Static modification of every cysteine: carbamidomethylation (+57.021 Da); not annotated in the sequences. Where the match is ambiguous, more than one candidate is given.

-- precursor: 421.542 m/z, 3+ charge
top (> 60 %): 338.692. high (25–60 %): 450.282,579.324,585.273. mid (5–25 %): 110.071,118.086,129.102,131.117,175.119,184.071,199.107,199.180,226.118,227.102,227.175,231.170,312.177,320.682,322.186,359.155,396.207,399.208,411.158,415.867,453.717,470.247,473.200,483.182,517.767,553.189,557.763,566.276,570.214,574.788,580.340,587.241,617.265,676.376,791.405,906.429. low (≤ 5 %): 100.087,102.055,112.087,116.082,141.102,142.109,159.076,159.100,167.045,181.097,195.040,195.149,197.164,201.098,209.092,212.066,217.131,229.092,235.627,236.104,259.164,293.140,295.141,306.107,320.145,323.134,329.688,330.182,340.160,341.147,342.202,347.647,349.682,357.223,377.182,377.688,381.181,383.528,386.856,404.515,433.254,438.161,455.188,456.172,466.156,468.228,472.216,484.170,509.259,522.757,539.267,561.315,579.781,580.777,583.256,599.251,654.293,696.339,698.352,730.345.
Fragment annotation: y5^2 = 338.692, y3 = 450.282, y4 = 579.324, y1 = 175.119, y5 = 676.376, y2 = 322.186, b5 = 587.241, y8^2 = 517.767, y9-NH3^2 = 566.276, PE-CO internal = 199.107, b5-NH3 = 570.214, PE internal = 227.102, y6 = 791.405, KDD internal = 359.155, y9^2 = 574.788, y7^2 = 453.717, y7 = 906.429, y6^2 = 396.207, parent-NH3^3 = 415.867, NKDD internal = 473.200, b3-NH3 = 340.160, imm(E) = 102.055, b2 = 229.092, b4 = 472.216, b2-NH3 = 212.066, PE-H2O internal = 209.092, y9^3 = 383.528, y3-NH3^2 = 217.131, imm(R-NH3) = 112.087, a2 = 201.098, y5-H2O^2 = 329.688, y4-H2O = 561.315, b4-NH3 = 455.188, y5-NH3^2 = 330.182, y3-NH3 = 433.254
Proposed peptide: NNKDDPEKFR
Est. probability: 99%
Competing matches: none close
Calculated mass: 1261.6051 Da | Explained intensity: 52% | Precursor neutral mass: 1261.604 Da | Residues whose order the peaks leave open: none

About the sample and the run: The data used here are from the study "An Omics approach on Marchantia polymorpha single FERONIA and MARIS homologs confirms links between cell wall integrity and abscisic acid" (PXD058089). The sample originates from Marchantia polymorpha. The sample: run type: fraction series; material: thallus with rhizoids; pooled conditions: Tak-1, Tak-2, Mpfer-1, Mpmri-1; extract: strong cation exchange fractionation; fraction: SCX fraction 8. Digestion: trypsin. For these measurements the instrument was Q Exactive Plus and fragmentation was done by HCD.